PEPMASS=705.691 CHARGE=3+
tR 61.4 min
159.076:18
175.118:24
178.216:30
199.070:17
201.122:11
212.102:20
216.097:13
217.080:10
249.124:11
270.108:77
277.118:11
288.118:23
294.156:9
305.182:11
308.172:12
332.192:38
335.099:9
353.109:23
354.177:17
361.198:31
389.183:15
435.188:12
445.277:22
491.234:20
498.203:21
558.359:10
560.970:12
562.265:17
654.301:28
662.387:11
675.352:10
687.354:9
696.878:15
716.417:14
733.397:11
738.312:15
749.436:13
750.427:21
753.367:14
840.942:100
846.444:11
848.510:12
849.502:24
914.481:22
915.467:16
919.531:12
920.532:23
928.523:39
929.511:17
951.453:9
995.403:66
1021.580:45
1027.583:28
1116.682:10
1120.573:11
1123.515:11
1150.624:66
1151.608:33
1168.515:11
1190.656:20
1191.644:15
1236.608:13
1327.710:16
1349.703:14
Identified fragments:
- y17++, 840.942
- b3-H2O+, 270.108
- y10+, 928.523
- y3+, 332.192
- y11+, 1027.583
- int PGAQHY, 654.301
- b3+, 288.118
- y4+, 445.277
- y18++, 914.481
- int PGAQH, 491.234
- y12+, 1190.656
- b2+, 159.076
- int PGAQ, 354.177
- y13+, 1327.710
- b4+, 435.188
- y5+, 558.359
First choice: ASEFPGAQHYVGGNAALIGQK
Confidence: 0.99
Mods: none | Formula: C94H143N27O29 | Calculated monoisotopic mass: 2114.0545 Da | Matched intensity: 36% | Source protein: ADP-dependent glucokinase (ADPGK, Q9BRR6) | Species: Homo sapiens | Observed mass: 2114.051 Da | Order taken from the database: A1-S2, P5-Q8, G12-A16, G19-K21

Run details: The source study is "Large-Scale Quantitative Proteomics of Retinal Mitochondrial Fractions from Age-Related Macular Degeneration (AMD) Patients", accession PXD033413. Species sampled: Homo sapiens. Experimental condition: material: retinal pigment epithelium, organelle-enriched fraction; clinical group: early AMD (Minnesota Grading System stage 2). Proteins were proteolysed with trypsin. The mass spectrometer was Orbitrap Fusion Lumos.